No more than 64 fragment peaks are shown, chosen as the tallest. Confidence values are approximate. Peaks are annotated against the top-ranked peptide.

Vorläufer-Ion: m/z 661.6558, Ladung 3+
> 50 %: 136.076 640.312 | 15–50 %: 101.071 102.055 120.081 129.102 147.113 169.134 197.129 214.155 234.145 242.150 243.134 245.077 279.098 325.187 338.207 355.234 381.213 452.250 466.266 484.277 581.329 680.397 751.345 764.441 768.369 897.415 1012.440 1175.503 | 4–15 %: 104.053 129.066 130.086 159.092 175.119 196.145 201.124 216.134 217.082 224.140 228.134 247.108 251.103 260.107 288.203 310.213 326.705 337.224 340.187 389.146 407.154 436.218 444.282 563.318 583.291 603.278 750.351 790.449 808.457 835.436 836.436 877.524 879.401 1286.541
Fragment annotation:
* 136.076 = imm Y
* 640.312 = y6
* 101.071 = a1
* 484.277 = b4
* 234.145 = y2
* 325.187 = int PVQ
* 452.250 = y4
* 466.266 = b4-H2O
* 1012.440 = y9
* 381.213 = y3
* 1175.503 = y10
* 581.329 = b5
* 129.102 = y1-H2O
* 214.155 = a2
* 169.134 = int PV-CO
* 680.397 = b6
* 245.077 = int DE
* 242.150 = b2
* 197.129 = int PV
* 338.207 = b3-NH3
* 355.234 = b3
* 751.345 = y7-NH3
* 147.113 = y1
* 120.081 = imm F
* 897.415 = y8
* 279.098 = int YD
* 243.134 = int IE
* 768.369 = y7
* 102.055 = imm E
* 563.318 = b5-H2O
* 808.457 = b7
* 583.291 = y5
* 340.187 = int IEP
* 879.401 = y8-H2O
* 337.224 = b3-H2O
* 130.086 = y1-NH3
* 603.278 = int PVQYD
* 224.140 = b2-H2O
* 260.107 = int GMA
* 216.134 = y2-H2O
* 217.082 = int DE-CO
* 407.154 = int QYD
* 251.103 = int YD-CO
* 790.449 = b7-H2O
* 750.351 = y13++
* 228.134 = int VQ
* 1286.541 = y11-NH3
* 104.053 = imm M
Suggested sequence: QLIEPVQYDEQGMAFSK
Reliability: high
Calculated mass: 1981.9455 Da
Precursor mass error: +0.0 ppm
Matched intensity: 88%
Bonds covered: 15 of 16
Protein match: Small ribosomal subunit protein uS9m (MRPS9, P82933)
Order not shown by the fragments: Q1-L2

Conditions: Sample organism: Homo sapiens. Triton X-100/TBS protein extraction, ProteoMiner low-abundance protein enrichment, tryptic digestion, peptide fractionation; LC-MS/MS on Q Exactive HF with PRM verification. Recorded for this sample: material: kidney tissue; method: LC-MS/MS, Q Exactive HF. The sample was digested using trypsin. Fragmentation technique: HCD.